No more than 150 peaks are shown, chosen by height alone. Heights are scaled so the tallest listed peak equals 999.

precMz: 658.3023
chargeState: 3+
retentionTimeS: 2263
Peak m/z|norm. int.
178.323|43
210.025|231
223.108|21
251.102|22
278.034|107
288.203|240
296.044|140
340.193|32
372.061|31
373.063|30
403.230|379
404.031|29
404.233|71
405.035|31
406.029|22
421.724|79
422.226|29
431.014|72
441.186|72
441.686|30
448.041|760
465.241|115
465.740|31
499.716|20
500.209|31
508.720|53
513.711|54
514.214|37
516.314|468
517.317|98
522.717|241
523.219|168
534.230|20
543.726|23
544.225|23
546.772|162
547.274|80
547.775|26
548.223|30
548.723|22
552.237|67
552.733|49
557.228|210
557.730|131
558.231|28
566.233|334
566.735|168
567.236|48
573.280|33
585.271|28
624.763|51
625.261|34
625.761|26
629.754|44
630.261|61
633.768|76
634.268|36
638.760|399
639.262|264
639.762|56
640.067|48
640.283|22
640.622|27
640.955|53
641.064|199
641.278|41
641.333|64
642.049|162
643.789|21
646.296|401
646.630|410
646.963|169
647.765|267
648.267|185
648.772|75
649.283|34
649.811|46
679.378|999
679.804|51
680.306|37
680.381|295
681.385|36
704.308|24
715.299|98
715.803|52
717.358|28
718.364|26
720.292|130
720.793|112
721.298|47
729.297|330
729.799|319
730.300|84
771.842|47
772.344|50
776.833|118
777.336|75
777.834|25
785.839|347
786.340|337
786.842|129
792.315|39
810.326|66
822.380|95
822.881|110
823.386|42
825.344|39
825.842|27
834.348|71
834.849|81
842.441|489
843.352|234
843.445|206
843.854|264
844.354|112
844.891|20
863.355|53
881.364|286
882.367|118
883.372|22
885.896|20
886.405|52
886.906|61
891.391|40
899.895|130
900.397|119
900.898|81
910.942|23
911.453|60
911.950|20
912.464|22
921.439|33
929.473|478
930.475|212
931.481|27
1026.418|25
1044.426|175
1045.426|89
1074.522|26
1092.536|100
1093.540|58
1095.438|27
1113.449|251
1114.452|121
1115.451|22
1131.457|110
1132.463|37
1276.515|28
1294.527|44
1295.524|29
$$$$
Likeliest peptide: EHGLDEEAYSYYLDLR (0.99)
Chemical formula: C88H125N21O31 | Monoisotopic mass: 1971.8850 Da | Error: +0.0 ppm | Backbone bonds with an ion: 10 of 15 | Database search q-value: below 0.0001 | Protein: Asparagine--tRNA ligase (asnS, P67571) | Location: 373-388 | Organism: Staphylococcus aureus
What each peak is: YS-CO internal (223.108); YS internal (251.102); y2 (288.203); y5²⁺ (340.193); y3 (403.230); y3 iso1 (404.233); y6²⁺ (421.724); y6²⁺ iso1 (422.226); b8²⁺ (441.186); b8²⁺ iso1 (441.686); y7²⁺ (465.241); y7²⁺ iso1 (465.740); b9-H2O²⁺ (513.711); b9-H2O²⁺ iso1 (514.214); y4 (516.314); y4 iso1 (517.317); b9²⁺ (522.717); b9²⁺ iso1 (523.219); b5-H2O (534.230); y8²⁺ (546.772); y8²⁺ iso1 (547.274); y8²⁺ iso2 (547.775); b5 (552.237); b10-H2O²⁺ (557.228); b10-H2O²⁺ iso1 (557.730); b10-H2O²⁺ iso2 (558.231); b10²⁺ (566.233); b10²⁺ iso1 (566.735); b10²⁺ iso2 (567.236); y9-H2O²⁺ (573.280); b11-H2O²⁺ (638.760); b11-H2O²⁺ iso1 (639.262); b11-H2O²⁺ iso2 (639.762); b11²⁺ (647.765); b11²⁺ iso1 (648.267); b11²⁺ iso2 (648.772); y5 (679.378); y5 iso1 (680.381); y5 iso2 (681.385); b12-H2O²⁺ (720.292); b12-H2O²⁺ iso1 (720.793); b12-H2O²⁺ iso2 (721.298); b12²⁺ (729.297); b12²⁺ iso1 (729.799); b12²⁺ iso2 (730.300); b13-H2O²⁺ (776.833); b13-H2O²⁺ iso1 (777.336); b13-H2O²⁺ iso2 (777.834); b13²⁺ (785.839); b13²⁺ iso1 (786.340); b13²⁺ iso2 (786.842); b7-H2O (792.315); b7 (810.326); b14-H2O²⁺ (834.348); b14-H2O²⁺ iso1 (834.849); y6 (842.441); b14²⁺ (843.352); y6 iso1 (843.445); b14²⁺ iso1 (843.854); b14²⁺ iso2 (844.354); y14-H2O²⁺ (844.891); b8-H2O (863.355); b8 (881.364); b8 iso1 (882.367); b8 iso2 (883.372); b15²⁺ (899.895); b15²⁺ iso1 (900.397); b15²⁺ iso2 (900.898); y7 (929.473); y7 iso1 (930.475); y7 iso2 (931.481); b9-H2O (1026.418); b9 (1044.426); b9 iso1 (1045.426); y8-H2O (1074.522); y8 (1092.536); y8 iso1 (1093.540); b10-H2O (1113.449); b10-H2O iso1 (1114.452); b10-H2O iso2 (1115.451); b10 (1131.457); b10 iso1 (1132.463); b11-H2O (1276.515); b11 (1294.527); b11 iso1 (1295.524)

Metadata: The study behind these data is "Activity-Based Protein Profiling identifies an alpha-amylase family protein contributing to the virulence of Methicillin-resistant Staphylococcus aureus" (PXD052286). The biological material was derived from Staphylococcus aureus. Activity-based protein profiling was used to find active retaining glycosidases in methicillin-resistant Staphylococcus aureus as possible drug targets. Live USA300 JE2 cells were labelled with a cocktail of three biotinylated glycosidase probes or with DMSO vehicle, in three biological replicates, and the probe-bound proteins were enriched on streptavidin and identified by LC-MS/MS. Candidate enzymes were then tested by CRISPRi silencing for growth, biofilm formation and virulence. The proteins were cleaved with trypsin. Measured on LTQ Orbitrap (CID).